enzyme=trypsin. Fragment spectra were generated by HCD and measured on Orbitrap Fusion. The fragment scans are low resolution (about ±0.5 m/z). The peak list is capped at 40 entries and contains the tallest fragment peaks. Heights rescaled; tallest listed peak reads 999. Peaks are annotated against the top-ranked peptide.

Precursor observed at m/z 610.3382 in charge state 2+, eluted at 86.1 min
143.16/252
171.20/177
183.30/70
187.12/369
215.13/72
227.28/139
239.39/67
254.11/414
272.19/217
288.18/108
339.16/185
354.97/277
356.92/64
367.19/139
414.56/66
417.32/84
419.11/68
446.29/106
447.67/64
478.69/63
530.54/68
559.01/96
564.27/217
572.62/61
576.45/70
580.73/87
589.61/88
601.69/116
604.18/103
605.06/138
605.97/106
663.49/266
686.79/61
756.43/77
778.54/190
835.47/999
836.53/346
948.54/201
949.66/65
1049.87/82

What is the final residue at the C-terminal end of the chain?
Arginine, i.e. R.

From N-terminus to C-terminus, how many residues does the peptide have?
Residues: 11.

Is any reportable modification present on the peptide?
None.

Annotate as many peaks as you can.
288.18 is y_2 +IR, 417.32 is y_3 +E, 564.27 is y_4 +F, 663.49 is y_5 +V, 778.54 is y_6 +D, 835.47 is y_7 +G, 948.54 is y_8 +L, 171.20 is b_2 +GL, 272.19 is b_3 +T, 254.11 is b_3-H2O, 367.19 is b_4-H2O, 143.16 is a_2, 601.69 is p-H2O²⁺, 836.53 is y_7 M+1, 949.66 is y_8 M+1

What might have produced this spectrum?
GLTLGDVFEIR
Confidence in the match: 0.99

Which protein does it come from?
Formylmethanofuran dehydrogenase subunit C (Mext_1824, A0ABF7PFK3), residues 43 to 53.